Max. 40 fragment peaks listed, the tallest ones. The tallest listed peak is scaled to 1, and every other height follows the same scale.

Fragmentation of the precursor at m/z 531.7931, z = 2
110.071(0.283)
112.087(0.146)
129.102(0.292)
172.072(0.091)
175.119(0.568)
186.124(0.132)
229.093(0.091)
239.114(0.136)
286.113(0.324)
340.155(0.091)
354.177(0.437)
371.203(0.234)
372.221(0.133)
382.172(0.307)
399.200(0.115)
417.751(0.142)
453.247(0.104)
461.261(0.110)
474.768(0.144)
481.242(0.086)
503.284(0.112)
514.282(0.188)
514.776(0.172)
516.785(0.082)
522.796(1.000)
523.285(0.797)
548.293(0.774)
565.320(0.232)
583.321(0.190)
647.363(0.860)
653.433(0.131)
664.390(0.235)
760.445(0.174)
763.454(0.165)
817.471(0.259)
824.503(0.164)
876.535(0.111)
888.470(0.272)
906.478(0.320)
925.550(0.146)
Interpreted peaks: 175.119 [y1] | 565.320 [y4] | 664.390 [y5] | 417.751 [y7^2] | 474.768 [y8^2] | 503.284 [y9^2] | 229.093 [b3] | 286.113 [b4] | 399.200 [b5] | 888.470 [b9] | 461.261 [y3-NH3] | 548.293 [y4-NH3] | 647.363 [y5-NH3] | 760.445 [y6-NH3] | 817.471 [y7-NH3] | 382.172 [b5-NH3] | 481.242 [b6-NH3] | 371.203 [a5] | 523.285 [p-NH3^2] | 172.072 [int GN] | 112.087 [imm R-NH3]
Suggested sequence: GGNGLVSFRR 0.99
Modifications: none | Molecular formula: C45H75N17O13 | Theoretical neutral mass: 1061.5730 Da | Precursor mass error: -1.3 ppm | Bonds covered: 7 of 9 | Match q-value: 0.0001 | Protein: GTPase Obg (obg, B2UQ30) | Protein's organism: Akkermansia muciniphila | Observed mass: 1061.572 Da | Residues the ladder does not order: S7-R9

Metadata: The sample material stems from Akkermansia muciniphila ATCC BAA-835. Recorded for this sample: strain: MucT (ATCC BAA-835); material: cells; medium: basal medium; treatment: vehicle control; time: 12 h. Enzyme used for proteolysis: trypsin. Instrument: Orbitrap Exploris 480 (fragmentation by HCD).